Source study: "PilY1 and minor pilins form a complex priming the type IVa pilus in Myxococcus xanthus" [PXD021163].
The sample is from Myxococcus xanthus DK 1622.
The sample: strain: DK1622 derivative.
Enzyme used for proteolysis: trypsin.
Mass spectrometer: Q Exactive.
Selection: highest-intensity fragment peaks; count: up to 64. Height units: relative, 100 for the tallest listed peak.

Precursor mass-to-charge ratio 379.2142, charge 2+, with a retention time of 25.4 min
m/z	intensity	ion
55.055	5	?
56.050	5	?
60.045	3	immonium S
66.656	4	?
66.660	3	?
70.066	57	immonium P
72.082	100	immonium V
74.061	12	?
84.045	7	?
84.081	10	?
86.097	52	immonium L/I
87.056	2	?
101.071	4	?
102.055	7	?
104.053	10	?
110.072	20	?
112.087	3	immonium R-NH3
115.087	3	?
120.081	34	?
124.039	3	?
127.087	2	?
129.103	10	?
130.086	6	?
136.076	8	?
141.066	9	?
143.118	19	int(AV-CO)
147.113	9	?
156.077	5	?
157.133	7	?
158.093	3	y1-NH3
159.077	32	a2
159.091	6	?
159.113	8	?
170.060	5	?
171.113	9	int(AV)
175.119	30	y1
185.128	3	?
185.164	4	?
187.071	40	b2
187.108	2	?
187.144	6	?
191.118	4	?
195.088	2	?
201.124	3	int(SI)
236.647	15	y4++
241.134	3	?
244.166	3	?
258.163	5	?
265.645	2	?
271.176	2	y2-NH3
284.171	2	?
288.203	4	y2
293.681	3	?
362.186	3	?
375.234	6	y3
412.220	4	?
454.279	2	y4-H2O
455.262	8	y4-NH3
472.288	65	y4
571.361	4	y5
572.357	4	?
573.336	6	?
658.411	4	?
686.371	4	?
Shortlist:
* DAVPSIR	70%
* DAVPSLR	30%
The I/L forms fit the peaks equally well.
Observed mass: 756.414 Da